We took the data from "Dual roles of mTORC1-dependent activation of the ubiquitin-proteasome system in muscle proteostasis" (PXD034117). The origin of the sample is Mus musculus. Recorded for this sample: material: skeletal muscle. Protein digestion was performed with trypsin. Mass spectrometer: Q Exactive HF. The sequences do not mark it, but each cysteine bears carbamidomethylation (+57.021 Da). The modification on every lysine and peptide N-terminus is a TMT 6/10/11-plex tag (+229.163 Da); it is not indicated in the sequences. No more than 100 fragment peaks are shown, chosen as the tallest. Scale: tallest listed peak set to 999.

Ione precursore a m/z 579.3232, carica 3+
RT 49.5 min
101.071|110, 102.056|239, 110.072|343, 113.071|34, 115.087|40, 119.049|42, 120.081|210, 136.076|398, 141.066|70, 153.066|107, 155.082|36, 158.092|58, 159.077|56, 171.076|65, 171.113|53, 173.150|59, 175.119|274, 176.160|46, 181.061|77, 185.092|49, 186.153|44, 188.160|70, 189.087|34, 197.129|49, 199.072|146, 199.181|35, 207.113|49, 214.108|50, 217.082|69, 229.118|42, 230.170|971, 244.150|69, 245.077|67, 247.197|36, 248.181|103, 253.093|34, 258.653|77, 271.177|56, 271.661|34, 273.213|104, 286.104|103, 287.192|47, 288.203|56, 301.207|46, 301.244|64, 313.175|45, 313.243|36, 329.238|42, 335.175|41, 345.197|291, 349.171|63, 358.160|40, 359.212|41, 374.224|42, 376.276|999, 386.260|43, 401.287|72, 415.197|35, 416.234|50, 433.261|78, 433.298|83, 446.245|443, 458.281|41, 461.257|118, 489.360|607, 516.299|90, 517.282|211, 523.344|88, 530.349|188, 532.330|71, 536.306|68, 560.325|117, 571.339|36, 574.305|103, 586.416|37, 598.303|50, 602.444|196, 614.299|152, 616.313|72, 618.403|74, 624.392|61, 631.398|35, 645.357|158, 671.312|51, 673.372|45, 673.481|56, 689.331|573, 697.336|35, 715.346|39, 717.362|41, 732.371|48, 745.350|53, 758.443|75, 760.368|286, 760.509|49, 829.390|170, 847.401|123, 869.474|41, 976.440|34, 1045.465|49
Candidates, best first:
1. DTAGDASESALLK | 99%
PTMs: only the fixed ones | Formula: C68[13C]8H128N16[15N]2O27 | Monoisotopic mass: 1734.9405 Da | Error: +4.2 ppm | Backbone bonds with an ion: 12 of 12 | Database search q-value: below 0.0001 | Source protein: Sodium/potassium-transporting ATPase subunit alpha-2 (Atp1a2, Q6PIE5) | Position in protein: 444-456 | Order not shown by the fragments: none
Fragment annotation:
* 102.056 = immonium E
* 230.170 = cleaved tag
* 345.197 = b1
* 376.276 = y1
* 446.245 = b2
* 489.360 = y2
* 517.282 = b3
* 574.305 = b4
* 602.444 = y3
* 673.481 = y4
* 689.331 = b5
* 732.371 = a6
* 760.368 = b6
* 760.509 = y5
* 829.390 = b7-H2O
* 847.401 = b7
* 976.440 = b8
* 1045.465 = b9-H2O